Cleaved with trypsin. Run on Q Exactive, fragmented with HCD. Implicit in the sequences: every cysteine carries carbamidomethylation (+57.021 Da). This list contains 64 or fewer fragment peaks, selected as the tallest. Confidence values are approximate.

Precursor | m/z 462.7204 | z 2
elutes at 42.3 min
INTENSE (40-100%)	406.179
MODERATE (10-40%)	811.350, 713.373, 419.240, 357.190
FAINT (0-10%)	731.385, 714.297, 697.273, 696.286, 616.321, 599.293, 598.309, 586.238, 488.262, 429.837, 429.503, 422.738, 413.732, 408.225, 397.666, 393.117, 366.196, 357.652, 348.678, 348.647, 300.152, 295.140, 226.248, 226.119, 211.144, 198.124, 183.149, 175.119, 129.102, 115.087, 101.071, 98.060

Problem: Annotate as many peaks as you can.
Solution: y1 at 175.119, y3 at 419.240, y4 at 586.238, y5 at 714.297, y5++ at 357.652, y6 at 811.350, y6++ at 406.179, b2 at 211.144, y4-H3PO4 at 488.262, y5-H3PO4 at 616.321, y5-H2O at 696.286, y5-NH3 at 697.273, y5-H2O++ at 348.647, y6-H3PO4 at 713.373, y6-H3PO4++ at 357.190, y6-NH3++ at 397.666, b4-H3PO4 at 408.225, a2 at 183.149, precursor-H3PO4++ at 413.732, int. PQ-CO at 198.124, int. PQ at 226.119, int. PQS[Phospho] at 393.117, imm Q at 101.071

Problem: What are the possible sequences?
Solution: IPQS[Phospho]PFR [0.99]

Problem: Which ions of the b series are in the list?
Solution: b2.

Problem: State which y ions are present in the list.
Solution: y1, y3, y4, y5 and y6.

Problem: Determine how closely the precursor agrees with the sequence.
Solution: Calculated m/z: 462.7206; error: -0.4 ppm.

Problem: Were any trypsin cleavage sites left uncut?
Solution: None present.